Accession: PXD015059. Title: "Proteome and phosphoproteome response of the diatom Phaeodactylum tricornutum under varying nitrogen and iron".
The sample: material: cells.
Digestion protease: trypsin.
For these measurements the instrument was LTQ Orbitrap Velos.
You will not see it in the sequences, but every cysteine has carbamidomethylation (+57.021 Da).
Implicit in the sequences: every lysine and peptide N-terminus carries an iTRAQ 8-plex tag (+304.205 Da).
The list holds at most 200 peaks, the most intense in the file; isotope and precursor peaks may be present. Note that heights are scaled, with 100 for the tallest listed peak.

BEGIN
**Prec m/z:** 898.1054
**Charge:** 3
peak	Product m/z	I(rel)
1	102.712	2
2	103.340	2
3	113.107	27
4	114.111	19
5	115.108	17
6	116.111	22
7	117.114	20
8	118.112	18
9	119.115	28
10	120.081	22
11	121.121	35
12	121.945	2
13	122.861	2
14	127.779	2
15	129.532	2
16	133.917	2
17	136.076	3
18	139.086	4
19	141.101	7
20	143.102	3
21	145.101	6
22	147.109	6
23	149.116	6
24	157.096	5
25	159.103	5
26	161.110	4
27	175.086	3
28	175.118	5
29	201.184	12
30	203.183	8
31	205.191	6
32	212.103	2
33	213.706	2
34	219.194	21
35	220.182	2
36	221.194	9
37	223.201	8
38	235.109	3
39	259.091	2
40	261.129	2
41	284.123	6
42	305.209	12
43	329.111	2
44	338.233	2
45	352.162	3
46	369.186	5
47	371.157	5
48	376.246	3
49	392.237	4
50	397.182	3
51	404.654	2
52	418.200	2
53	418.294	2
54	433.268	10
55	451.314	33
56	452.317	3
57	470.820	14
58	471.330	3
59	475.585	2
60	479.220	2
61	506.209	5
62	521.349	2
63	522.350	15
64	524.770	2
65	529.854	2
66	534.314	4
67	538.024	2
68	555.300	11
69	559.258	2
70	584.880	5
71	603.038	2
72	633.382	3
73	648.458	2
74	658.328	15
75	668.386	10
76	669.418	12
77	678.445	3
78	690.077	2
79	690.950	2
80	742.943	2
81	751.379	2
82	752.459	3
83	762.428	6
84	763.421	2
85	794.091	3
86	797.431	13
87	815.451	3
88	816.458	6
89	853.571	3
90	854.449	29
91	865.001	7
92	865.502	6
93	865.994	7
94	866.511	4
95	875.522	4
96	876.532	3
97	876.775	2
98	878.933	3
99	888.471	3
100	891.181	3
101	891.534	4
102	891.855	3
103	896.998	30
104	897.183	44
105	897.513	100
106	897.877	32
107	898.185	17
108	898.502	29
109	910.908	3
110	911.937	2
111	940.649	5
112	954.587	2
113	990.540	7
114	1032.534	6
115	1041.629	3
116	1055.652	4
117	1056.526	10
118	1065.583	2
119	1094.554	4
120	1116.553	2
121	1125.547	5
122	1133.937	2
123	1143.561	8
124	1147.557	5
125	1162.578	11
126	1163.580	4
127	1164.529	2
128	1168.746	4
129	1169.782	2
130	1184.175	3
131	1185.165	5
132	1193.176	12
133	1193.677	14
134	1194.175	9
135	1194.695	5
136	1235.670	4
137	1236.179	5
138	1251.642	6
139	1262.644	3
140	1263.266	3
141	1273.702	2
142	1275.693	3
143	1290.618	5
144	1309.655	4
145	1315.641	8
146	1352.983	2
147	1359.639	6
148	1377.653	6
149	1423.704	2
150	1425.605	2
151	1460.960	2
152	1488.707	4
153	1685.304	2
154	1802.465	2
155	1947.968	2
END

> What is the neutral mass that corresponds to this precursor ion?
A neutral mass of 2691.294 Da follows from (m/z − 1.00728) × 3.

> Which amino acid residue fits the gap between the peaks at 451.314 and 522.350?
Delta = 71.036; match: alanine (A) (residue mass 71.037).

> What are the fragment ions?
451.314 = y1 | 522.350 = y2 | 669.418 = y3 | 816.458 = y4 | 1032.534 = y6 | 1147.557 = y7 | 1315.641 = y9 | 658.328 = y9++ | 392.237 = b1 | 555.300 = b2 | 668.386 = b3 | 797.431 = b4 | 854.449 = b5 | 1056.526 = b6 | 1143.561 = b7 | 1290.618 = b8 | 1377.653 = b9 | 752.459 = y4-CH4SO | 1251.642 = y9-CH4SO | 910.908 = y13-H2O++ | 1125.547 = b7-H2O | 1359.639 = b9-H2O | 284.123 = PAD internal | 136.076 = imm. Y | 305.209 = tag ion | 113.107 = tag reporter | 114.111 = tag reporter | 115.108 = tag reporter | 116.111 = tag reporter | 117.114 = tag reporter | 118.112 = tag reporter | 119.115 = tag reporter | 121.121 = tag reporter | 452.317 = y1 13C

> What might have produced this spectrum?
SYIEGW[Oxidation]SFSPADSEM[Oxidation]FAK (prob. 90%)

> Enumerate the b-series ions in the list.
b1, b2, b3, b4, b5, b6, b7, b8 and b9.

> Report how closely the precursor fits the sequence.
The error is -1.6 ppm relative to the theoretical m/z of 898.1069.